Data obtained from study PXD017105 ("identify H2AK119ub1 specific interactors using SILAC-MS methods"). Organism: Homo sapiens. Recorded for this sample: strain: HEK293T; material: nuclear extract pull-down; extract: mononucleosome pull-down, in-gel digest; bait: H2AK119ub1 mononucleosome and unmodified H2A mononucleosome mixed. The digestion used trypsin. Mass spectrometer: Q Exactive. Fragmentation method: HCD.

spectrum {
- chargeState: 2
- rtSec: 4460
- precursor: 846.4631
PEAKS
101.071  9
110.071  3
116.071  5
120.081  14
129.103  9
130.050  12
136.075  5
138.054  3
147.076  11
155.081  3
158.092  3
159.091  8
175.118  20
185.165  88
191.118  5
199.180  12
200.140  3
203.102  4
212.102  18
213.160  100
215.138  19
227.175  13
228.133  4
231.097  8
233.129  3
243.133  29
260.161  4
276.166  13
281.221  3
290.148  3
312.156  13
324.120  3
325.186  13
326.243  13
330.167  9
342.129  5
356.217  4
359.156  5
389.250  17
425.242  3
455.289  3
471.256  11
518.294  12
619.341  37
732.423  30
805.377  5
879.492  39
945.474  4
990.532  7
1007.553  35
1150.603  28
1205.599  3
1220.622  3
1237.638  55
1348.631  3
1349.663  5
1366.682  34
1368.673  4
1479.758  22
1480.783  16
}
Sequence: VLLESE(+14.02)QFLTELTR [strong, 90%]
Modified residues: methylation on E6
Formula: C76H126N18O25
Monoisotopic mass: 1690.9142 Da
Precursor error: -1.5 ppm
Explained intensity: 80%
Bonds covered: 12 of 13
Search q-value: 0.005
Protein's organism: Homo sapiens
Measured neutral mass: 1690.912 Da
Stretches of unproven order: V1-L2
Peak annotations: 175.118 is y1+ | 276.166 is y2+ | 389.250 is y3+ | 518.294 is y4+ | 619.341 is y5+ | 732.423 is y6+ | 879.492 is y7+ | 1007.553 is y8+ | 1150.603 is y9+ | 1237.638 is y10+ | 1366.682 is y11+ | 1479.758 is y12+ | 213.160 is b2+ | 326.243 is b3+ | 455.289 is b4+ | 158.092 is y1-NH3+ | 990.532 is y8-NH3+ | 1220.622 is y10-NH3+ | 1349.663 is y11-NH3+ | 185.165 is a2+ | 199.180 is internal LL-CO | 203.102 is internal SE(+14.02)-CO | 215.138 is internal LT | 227.175 is internal LL | 231.097 is internal SE(+14.02) | 243.133 is internal LE | 312.156 is internal LES-H2O | 330.167 is internal LES | 356.217 is internal LLE | 359.156 is internal SE(+14.02)Q | 101.071 is imm(Q) | 120.081 is imm(F)